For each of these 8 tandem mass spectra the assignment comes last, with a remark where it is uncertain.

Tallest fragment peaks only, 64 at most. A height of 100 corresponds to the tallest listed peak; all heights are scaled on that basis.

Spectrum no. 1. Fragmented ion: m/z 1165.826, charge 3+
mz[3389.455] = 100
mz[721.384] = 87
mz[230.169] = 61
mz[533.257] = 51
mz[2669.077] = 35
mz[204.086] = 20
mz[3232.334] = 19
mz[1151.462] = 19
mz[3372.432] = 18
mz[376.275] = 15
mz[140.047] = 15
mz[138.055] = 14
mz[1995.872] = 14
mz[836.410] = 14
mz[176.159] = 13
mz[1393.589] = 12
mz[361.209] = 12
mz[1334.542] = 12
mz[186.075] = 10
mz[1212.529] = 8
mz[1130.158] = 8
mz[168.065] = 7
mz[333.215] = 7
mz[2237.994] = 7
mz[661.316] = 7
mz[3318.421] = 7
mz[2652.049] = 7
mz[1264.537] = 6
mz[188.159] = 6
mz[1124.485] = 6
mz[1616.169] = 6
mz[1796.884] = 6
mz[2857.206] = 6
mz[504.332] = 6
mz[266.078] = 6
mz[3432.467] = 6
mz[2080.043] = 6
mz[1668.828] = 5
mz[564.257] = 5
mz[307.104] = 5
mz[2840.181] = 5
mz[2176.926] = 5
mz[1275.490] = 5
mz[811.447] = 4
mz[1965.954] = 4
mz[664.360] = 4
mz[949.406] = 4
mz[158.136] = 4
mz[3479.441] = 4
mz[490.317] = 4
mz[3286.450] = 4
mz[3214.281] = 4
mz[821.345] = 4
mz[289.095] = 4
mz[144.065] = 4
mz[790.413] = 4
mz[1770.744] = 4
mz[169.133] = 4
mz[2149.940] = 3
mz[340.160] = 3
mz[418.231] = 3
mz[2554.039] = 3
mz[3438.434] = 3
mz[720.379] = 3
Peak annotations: [(376.275, "y1 +K(tmt)"), (504.332, "y2 +Q"), (664.360, "y3 +C(cam)"), (721.384, "y4 +G"), (836.410, "y5 +N(deam)"), (361.209, "b1 +(tmt)-M"), (418.231, "b2 +G"), (533.257, "b3 +D"), (661.316, "b4 +Q"), (821.345, "b5 +C(cam)"), (949.406, "b6 +Q"), (1151.462, "b8 +SD"), (1264.537, "b9 +I"), (1393.589, "b10 +E"), (333.215, "a1"), (230.169, "intact tag")]
Putative IDs:
1. (tmt)-MGDQC(cam)QSDIEC(cam)RP(ox)NQQC(cam)C(cam)FN(deam)GC(cam)QK(tmt) (prob. 0.95)
Modifications: a TMT 6/10/11-plex tag on the N-terminus, carbamidomethylation on C5, carbamidomethylation on C11, oxidation on P13, carbamidomethylation on C17, carbamidomethylation on C18, deamidation on N20, carbamidomethylation on C22 and a TMT 6/10/11-plex tag on K24 | Elemental formula: C131[13C]8H221N41[15N]2O50S6 | From protein: WAP domain-containing protein (NEMVEDRAFT_v1g113727, A7SCV5) | Organism: Nematostella vectensis

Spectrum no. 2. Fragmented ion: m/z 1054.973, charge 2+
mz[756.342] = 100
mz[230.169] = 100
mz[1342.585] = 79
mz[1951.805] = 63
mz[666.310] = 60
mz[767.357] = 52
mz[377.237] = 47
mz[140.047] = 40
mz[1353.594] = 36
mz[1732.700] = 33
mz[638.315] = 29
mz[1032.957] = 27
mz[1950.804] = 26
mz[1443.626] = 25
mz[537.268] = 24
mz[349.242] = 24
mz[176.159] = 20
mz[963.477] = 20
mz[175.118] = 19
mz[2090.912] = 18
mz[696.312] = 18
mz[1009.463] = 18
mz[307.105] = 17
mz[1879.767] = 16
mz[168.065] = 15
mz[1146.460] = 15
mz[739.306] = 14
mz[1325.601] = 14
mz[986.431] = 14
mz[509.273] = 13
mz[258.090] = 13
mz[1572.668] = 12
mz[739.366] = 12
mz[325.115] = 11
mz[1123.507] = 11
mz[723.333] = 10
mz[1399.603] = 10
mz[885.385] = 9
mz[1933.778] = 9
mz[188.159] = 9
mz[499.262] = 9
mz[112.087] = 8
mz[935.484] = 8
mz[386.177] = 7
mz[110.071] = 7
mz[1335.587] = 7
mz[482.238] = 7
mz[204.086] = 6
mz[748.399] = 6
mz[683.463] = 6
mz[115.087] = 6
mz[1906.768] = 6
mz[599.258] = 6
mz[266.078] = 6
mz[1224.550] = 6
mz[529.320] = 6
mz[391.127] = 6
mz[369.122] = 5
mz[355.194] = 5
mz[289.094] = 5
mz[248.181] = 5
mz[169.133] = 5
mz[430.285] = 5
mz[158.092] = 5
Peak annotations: [(175.118, "y1 +R"), (386.177, "y4 +N(-nh3)GG"), (499.262, "y5 +L"), (756.342, "y7 +PC(cam)"), (885.385, "y8 +E"), (986.431, "y9 +T"), (1146.460, "y10 +C(cam)"), (1342.585, "y12 +PV"), (1443.626, "y13 +T"), (1572.668, "y14 +E"), (1732.700, "y15 +C(cam)"), (377.237, "b1 +(tmt)-F"), (537.268, "b2 +C(cam)"), (666.310, "b3 +E"), (767.357, "b4 +T"), (963.477, "b6 +PV"), (1123.507, "b7 +C(cam)"), (1224.550, "b8 +T"), (1353.594, "b9 +E"), (158.092, "y1-NH3"), (482.238, "y5-NH3"), (1335.587, "b9-H2O"), (349.242, "a1"), (509.273, "a2"), (638.315, "a3"), (739.366, "a4"), (935.484, "a6"), (1325.601, "a9"), (258.090, "internal PC(cam)"), (391.127, "internal C(cam)ET"), (112.087, "Imm-R-NH3"), (230.169, "intact tag")]
Putative IDs:
1. (tmt)-FC(cam)ETPVC(cam)TEPC(cam)LN(-nh3)GGR (prob. 0.70)

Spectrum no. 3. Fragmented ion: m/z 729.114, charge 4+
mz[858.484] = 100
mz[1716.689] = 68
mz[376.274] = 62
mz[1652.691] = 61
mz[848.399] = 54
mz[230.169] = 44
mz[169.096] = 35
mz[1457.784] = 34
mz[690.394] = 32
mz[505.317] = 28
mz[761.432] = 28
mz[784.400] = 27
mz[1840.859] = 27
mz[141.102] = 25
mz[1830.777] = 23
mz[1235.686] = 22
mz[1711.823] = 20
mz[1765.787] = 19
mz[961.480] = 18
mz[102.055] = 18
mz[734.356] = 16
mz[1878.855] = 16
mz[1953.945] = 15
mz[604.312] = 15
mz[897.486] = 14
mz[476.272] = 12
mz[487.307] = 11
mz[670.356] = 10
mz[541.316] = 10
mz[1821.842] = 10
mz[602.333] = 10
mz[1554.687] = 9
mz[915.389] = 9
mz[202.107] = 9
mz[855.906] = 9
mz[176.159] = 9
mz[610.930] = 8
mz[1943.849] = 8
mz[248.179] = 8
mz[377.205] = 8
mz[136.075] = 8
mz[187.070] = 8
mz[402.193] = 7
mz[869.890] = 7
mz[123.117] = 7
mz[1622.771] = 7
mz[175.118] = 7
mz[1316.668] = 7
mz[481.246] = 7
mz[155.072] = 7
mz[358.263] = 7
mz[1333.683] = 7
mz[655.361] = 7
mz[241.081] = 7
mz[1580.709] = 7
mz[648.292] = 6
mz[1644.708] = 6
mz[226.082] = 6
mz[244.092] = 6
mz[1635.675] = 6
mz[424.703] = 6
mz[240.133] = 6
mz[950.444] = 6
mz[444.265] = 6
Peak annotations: [(376.274, "y1 +K(tmt)"), (505.317, "y2 +E"), (690.394, "y4 +AN"), (761.432, "y5 +A"), (858.484, "y6 +P"), (855.906, "y13^2"), (377.205, "b1 +(tmt)-M(ox)"), (476.272, "b2 +V"), (734.356, "b4 +EE"), (848.399, "b5 +N"), (961.480, "b6 +L"), (1716.689, "b12"), (358.263, "y1-H2O"), (487.307, "y2-H2O"), (602.333, "y3-NH3"), (1333.683, "y10-NH3"), (1821.842, "y14-H2O"), (541.316, "b3-CH4SO"), (670.356, "b4-CH4SO"), (784.400, "b5-CH4SO"), (897.486, "b6-CH4SO"), (1652.691, "b12-CH4SO"), (1878.855, "b14-CH4SO"), (141.102, "internal PA-CO"), (169.096, "internal PA"), (226.082, "internal EN-H2O"), (240.133, "internal PAA"), (244.092, "internal EN"), (102.055, "Imm-E"), (230.169, "intact tag")]
Putative IDs:
1. (tmt)-M(ox)VEENLLEAEC(cam)DILIPAANEK(tmt), carrying a calcium ion in place of two protons (+37.947 Da) at an undetermined site (prob. 0.90)
From protein: Glutamate dehydrogenase (NEMVEDRAFT_v1g243194, A7S6F3) | Organism: Nematostella vectensis

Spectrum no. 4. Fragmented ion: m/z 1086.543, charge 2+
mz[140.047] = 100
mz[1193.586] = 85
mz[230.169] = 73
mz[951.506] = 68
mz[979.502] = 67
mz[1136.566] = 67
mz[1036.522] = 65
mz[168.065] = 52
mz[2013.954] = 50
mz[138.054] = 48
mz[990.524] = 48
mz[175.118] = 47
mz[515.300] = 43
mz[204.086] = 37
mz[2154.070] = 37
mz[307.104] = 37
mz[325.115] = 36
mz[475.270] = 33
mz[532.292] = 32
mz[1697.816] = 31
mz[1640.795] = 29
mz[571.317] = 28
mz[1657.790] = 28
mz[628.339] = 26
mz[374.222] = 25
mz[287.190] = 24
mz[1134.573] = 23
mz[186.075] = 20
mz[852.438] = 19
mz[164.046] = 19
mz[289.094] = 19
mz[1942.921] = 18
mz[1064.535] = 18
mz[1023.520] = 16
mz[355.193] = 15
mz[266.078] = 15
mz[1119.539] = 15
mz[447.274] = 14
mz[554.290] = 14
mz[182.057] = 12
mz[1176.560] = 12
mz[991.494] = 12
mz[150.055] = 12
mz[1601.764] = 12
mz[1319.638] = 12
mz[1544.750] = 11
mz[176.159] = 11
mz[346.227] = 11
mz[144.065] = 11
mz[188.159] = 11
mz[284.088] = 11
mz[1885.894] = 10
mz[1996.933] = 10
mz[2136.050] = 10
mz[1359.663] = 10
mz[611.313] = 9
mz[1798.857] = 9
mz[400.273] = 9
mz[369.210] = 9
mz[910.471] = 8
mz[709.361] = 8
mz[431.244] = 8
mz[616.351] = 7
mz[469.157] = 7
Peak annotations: [(175.118, "y1 +R"), (709.361, "y7"), (991.494, "y10 +PGQ"), (1359.663, "y14"), (1657.790, "y18"), (1885.894, "y20 +LD"), (287.190, "b1 +(tmt)-G"), (400.273, "b2 +L"), (515.300, "b3 +D"), (910.471, "b8"), (1023.520, "b9 +P(ox)"), (230.169, "intact tag")]
Putative IDs:
1. (tmt)-GLDGPSGPP(ox)GTPGQP(ox)GPP(ox)GPR (prob. 0.20)
2. (tmt)-GLDGPSGPPGTP(ox)GQP(ox)GPP(ox)GPR (prob. 0.05)

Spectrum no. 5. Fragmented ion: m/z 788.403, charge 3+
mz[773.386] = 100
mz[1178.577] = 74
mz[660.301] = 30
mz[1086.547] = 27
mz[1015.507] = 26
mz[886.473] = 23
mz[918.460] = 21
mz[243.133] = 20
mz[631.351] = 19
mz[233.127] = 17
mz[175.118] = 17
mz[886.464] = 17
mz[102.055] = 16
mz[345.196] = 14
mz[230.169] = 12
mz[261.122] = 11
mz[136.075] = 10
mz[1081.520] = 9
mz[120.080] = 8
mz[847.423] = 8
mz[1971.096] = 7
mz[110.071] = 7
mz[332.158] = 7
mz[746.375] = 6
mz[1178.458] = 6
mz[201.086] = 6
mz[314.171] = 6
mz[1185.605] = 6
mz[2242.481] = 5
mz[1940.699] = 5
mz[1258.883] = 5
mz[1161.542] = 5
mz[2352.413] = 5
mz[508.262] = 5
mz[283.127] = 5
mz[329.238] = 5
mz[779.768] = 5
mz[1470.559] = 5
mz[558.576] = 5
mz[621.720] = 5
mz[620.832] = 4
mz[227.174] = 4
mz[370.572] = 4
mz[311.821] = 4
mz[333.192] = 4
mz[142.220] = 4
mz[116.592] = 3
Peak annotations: [(175.118, "y1 +R"), (631.351, "y5"), (746.375, "y6 +D"), (847.423, "y7 +T"), (918.460, "y8 +A"), (1081.520, "y9 +Y"), (1178.577, "y10 +P"), (345.196, "b1 +(tmt)-N(deam)"), (660.301, "b4 +GEE"), (773.386, "b5 +L"), (886.473, "b6 +L"), (1015.507, "b7 +E"), (1086.547, "b8 +A"), (1185.605, "b9 +V"), (1161.542, "y10-NH3"), (201.086, "internal EA"), (227.174, "internal LL"), (233.127, "internal PY-CO"), (243.133, "internal EL"), (261.122, "internal PY"), (314.171, "internal LEA"), (332.158, "internal PYA"), (102.055, "Imm-E"), (136.075, "Imm-Y"), (230.169, "intact tag")]
Putative IDs:
1. (tmt)-N(deam)GEELLEAVPYATDTIQNR (prob. 0.99)
Modifications: a TMT 6/10/11-plex tag on the N-terminus and deamidation on N1 | Elemental formula: C99[13C]4H164N25[15N]O37 | From protein: Spectrin beta chain (NEMVEDRAFT_v1g165235, A7S1C0) | Organism: Nematostella vectensis

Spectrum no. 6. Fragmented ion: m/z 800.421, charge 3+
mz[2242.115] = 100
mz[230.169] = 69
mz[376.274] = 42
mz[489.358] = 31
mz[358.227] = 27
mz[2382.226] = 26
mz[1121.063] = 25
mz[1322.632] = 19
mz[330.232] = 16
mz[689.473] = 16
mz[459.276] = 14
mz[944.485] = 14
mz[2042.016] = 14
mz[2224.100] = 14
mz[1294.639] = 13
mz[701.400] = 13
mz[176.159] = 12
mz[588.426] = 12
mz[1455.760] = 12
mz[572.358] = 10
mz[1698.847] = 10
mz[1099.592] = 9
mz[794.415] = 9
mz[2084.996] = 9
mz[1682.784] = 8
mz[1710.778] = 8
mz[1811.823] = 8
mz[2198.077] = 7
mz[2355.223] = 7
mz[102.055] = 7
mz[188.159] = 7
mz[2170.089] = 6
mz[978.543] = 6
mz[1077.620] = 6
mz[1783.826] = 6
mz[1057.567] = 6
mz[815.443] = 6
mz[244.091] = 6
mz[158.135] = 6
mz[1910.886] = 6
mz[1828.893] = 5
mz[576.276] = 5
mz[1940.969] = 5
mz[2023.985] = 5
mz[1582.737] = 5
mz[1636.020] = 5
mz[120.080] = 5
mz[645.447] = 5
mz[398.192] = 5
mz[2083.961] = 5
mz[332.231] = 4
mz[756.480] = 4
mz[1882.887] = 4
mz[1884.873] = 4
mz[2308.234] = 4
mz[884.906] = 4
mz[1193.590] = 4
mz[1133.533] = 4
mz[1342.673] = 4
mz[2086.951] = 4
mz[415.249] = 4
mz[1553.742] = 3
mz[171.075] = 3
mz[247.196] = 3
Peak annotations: [(376.274, "y1 +K(tmt)"), (489.358, "y2 +L"), (588.426, "y3 +V"), (689.473, "y4 +T"), (978.543, "y6 +C(cam)E"), (1077.620, "y7 +V"), (1342.673, "y9 +NE(na)"), (1455.760, "y10 +L"), (1698.847, "y12 +NE"), (1940.969, "y14 +IE"), (2042.016, "y15 +T"), (358.227, "b1 +(tmt)-Q"), (459.276, "b2 +T"), (572.358, "b3 +I"), (701.400, "b4 +E"), (815.443, "b5 +N"), (944.485, "b6 +E"), (1057.567, "b7 +L"), (1322.632, "b9 +NE(na)"), (1710.778, "b12 +VC(cam)E"), (1811.823, "b13 +T"), (1910.886, "b14 +V"), (2023.985, "b15 +L"), (330.232, "a1"), (1294.639, "a9"), (1682.784, "a12"), (1783.826, "a13"), (1882.887, "a14"), (794.415, "precursor-H2O^3"), (244.091, "internal EN"), (102.055, "Imm-E"), (230.169, "intact tag")]
Putative IDs:
1. (tmt)-QTIENELNEVC(cam)ETVLK(tmt) + a sodium ion in place of a proton (+21.982 Da) (site open) (prob. 0.90)
From protein: 14-3-3 domain-containing protein (NEMVEDRAFT_v1g184113, A7S0E0) | Organism: Nematostella vectensis

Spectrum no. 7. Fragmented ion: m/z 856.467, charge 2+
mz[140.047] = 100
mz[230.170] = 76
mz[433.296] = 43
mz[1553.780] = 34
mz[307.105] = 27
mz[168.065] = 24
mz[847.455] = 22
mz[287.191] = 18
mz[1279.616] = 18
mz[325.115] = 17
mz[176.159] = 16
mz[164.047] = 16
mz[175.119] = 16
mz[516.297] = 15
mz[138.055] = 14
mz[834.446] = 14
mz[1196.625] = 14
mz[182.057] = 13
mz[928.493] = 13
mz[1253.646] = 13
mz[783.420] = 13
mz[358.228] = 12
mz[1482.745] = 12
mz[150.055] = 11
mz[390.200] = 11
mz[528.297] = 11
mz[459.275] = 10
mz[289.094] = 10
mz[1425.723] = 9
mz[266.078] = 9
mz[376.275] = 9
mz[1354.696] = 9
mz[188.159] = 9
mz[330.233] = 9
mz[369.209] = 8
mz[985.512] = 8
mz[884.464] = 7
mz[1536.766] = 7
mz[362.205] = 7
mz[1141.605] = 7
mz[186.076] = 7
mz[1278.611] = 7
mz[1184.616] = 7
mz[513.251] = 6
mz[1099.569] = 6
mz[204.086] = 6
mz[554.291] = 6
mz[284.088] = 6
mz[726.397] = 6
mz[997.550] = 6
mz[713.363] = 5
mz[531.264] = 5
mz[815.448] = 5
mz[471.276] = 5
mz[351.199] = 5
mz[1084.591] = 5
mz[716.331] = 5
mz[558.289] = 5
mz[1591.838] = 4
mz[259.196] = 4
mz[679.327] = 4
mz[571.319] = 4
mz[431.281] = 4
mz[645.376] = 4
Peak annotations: [(175.119, "y1 +R"), (571.319, "y5"), (1099.569, "y11"), (1196.625, "y12 +P"), (1253.646, "y13 +G"), (1354.696, "y14 +T"), (1425.723, "y15 +A"), (713.363, "y15^2"), (287.191, "b1 +(tmt)-G"), (358.228, "b2 +A"), (459.275, "b3 +T"), (516.297, "b4 +G"), (726.397, "b6 +PP(ox)"), (783.420, "b7 +G"), (884.464, "b8 +T"), (997.550, "b9 +I"), (1084.591, "b10 +S"), (1141.605, "b11 +G"), (554.291, "y5-NH3"), (259.196, "a1"), (330.233, "a2"), (431.281, "a3"), (847.455, "precursor-H2O^2"), (230.170, "intact tag")]
Putative IDs:
1. (tmt)-GATGPP(ox)GTISGP(ox)P(ox)GIR (prob. 0.75)

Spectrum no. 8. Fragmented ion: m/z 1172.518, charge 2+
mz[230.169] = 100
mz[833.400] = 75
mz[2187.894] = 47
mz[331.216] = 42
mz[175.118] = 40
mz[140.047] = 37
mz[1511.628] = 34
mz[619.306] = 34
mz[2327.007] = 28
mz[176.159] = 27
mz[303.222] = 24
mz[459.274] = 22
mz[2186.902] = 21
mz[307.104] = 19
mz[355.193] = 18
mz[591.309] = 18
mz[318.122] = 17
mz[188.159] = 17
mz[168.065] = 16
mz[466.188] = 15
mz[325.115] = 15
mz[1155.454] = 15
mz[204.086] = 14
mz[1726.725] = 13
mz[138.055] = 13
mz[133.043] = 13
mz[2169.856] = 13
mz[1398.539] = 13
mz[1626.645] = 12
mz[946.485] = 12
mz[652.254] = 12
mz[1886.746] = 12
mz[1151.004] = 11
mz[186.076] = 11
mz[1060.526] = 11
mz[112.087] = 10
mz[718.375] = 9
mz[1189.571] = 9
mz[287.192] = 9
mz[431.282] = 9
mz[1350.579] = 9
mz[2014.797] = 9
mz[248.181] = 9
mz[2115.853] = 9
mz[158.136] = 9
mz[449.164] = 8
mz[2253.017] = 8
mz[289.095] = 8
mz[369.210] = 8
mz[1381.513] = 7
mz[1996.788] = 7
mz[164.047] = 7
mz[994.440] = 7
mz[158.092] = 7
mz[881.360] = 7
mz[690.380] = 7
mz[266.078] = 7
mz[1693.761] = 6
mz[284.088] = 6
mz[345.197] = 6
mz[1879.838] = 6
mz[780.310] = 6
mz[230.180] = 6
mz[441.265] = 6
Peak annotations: no ion series assigned
Putative IDs: unknown

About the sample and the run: Sample origin: Nematostella vectensis. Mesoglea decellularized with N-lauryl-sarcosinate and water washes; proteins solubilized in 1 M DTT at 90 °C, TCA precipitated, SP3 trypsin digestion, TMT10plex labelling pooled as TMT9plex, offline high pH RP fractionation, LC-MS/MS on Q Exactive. Peptides were produced with trypsin as the protease. Instrument for these spectra: Q Exactive.